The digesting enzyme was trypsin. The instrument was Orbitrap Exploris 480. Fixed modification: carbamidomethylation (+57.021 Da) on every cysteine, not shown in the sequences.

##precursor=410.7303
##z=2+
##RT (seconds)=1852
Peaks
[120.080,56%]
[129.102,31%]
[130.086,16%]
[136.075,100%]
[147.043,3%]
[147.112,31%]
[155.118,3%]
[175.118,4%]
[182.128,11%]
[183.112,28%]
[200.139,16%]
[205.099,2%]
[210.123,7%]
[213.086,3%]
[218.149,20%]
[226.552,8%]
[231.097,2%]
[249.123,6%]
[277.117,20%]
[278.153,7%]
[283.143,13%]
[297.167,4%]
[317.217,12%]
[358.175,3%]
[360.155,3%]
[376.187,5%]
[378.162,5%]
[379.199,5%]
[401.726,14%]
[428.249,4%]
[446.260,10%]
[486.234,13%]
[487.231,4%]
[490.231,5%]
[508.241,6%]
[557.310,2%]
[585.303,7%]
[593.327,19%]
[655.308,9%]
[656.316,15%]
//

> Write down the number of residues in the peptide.
7 residues.

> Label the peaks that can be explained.
147.112 (y1) | 218.149 (y2) | 317.217 (y3) | 446.260 (y4) | 593.327 (y5) | 297.167 (y5^2) | 129.102 (y1-H2O) | 130.086 (y1-NH3) | 428.249 (y4-H2O) | 210.123 (b2-H2O) | 358.175 (b3-NH3) | 486.234 (b4-H2O) | 585.303 (b5-H2O) | 200.139 (a2) | 401.726 (parent-H2O^2) | 249.123 (internal FE-CO) | 277.117 (internal FE) | 376.187 (internal VFE) | 120.080 (F immonium)

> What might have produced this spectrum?
QVFEVAK 0.99

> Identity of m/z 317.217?
The identity of the m/z 317.217 peak is y3: the last 3 residues (VAK), charge 1+.

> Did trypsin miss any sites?
The peptide contains none.

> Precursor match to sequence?
The theoretical value, m/z 410.7318, yields a relative error of -3.7 ppm.